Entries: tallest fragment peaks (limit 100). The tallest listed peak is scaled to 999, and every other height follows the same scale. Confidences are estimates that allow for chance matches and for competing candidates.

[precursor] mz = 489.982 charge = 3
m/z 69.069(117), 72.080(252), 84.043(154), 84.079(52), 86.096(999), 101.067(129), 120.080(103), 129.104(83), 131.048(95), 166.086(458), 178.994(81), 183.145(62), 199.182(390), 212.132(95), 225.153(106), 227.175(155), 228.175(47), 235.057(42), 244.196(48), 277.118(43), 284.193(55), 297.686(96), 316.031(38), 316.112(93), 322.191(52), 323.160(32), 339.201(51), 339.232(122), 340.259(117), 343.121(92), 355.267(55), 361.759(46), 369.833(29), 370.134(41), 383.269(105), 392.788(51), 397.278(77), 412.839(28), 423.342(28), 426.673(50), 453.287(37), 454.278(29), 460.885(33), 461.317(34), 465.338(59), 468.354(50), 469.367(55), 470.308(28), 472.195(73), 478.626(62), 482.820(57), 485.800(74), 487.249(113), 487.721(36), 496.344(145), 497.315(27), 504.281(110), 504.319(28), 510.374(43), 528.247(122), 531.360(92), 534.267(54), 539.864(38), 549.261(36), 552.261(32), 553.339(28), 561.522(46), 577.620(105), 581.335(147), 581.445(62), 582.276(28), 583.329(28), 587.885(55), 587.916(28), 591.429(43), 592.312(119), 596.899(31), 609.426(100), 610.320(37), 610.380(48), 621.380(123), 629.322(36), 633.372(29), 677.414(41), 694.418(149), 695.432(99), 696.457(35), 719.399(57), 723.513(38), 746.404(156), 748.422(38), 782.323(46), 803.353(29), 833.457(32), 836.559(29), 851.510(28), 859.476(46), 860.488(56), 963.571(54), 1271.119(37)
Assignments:
m/z 166.086: y1
m/z 504.281: y4
m/z 621.380: y11^2
m/z 227.175: b2
m/z 340.259: b3
m/z 609.426: b6
m/z 836.559: b8
m/z 531.360: b10^2
m/z 277.118: y2-NH3
m/z 487.249: y4-NH3
m/z 591.429: b6-H2O
m/z 199.182: a2
m/z 339.201: internal PLQ
m/z 397.278: internal ILLG
m/z 72.080: immonium V
m/z 86.096: immonium L/I
m/z 120.080: immonium F
Call: LILLGVINKPLQF
ID confidence: confident
Calculated monoisotopic mass: 1466.9225 Da
Explained intensity: 39%
Backbone bonds with an ion: 7 of 12
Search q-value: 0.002
Order taken from the database: L4-V6, I7-N8, L11-Q12

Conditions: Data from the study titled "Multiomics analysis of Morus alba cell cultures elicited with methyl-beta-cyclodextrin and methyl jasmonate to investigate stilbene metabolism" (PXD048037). Sample source (organism): Morus alba. Conditions of this sample: material: suspension culture cells; extract: total protein, phenol extraction, tryptic digest. The proteins were cleaved with trypsin. The instrument was 6550 iFunnel Q-TOF LC/MS, and the fragmentation method was CID.